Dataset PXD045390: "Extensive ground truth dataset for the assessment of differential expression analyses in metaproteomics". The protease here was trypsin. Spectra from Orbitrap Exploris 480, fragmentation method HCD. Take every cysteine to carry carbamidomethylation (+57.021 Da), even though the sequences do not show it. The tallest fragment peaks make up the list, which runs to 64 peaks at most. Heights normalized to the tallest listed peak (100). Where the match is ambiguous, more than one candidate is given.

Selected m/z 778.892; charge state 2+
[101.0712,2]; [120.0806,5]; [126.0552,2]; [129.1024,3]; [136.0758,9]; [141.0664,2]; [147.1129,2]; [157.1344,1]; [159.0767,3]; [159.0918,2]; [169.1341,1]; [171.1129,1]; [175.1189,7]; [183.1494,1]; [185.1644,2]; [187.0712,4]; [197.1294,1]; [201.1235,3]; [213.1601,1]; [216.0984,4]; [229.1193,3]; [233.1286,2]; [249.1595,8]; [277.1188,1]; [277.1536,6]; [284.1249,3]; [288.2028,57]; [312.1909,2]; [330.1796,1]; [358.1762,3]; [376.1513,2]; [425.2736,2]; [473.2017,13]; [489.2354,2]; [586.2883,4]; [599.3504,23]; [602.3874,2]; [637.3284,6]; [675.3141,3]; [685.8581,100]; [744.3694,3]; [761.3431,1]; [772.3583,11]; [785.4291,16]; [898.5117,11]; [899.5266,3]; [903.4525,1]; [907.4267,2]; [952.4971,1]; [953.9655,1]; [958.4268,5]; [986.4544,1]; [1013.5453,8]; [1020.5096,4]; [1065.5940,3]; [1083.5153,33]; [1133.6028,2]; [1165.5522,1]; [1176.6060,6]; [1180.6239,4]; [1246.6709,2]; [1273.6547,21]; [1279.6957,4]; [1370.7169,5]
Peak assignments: 136.0758 [imm(Y)], 159.0767 [a(2)], 159.0918 [imm(W)], 169.1341 [int(PV-CO)], 175.1189 [y(1)], 187.0712 [b(2)], 197.1294 [int(PV)], 201.1235 [int(DL-CO)], 229.1193 [int(DL)], 284.1249 [b(3)], 288.2028 [y(2)], 358.1762 [int(PPY)], 376.1513 [int(PYD)], 473.2017 [int(PPYD)], 489.2354 [int(PYDL)], 586.2883 [int(PPYDL)], 599.3504 [y(5)], 637.3284 [y(10)++], 675.3141 [int(PYDLW)], 685.8581 [y(11)++], 772.3583 [b(7)], 785.4291 [y(6)], 898.5117 [y(7)], 958.4268 [b(8)], 1013.5453 [y(8)], 1176.6060 [y(9)], 1273.6547 [y(10)], 1370.7169 [y(11)]
Interpretation: GEPPYDLWPVDIR (confidence 99%)
Modified residues: none; Molecular formula: C73H105N17O21; Calculated monoisotopic mass: 1555.7671 Da; Bond coverage: 9 of 12; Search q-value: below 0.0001; Residues whose order the peaks leave open: G1-E2, P9-D11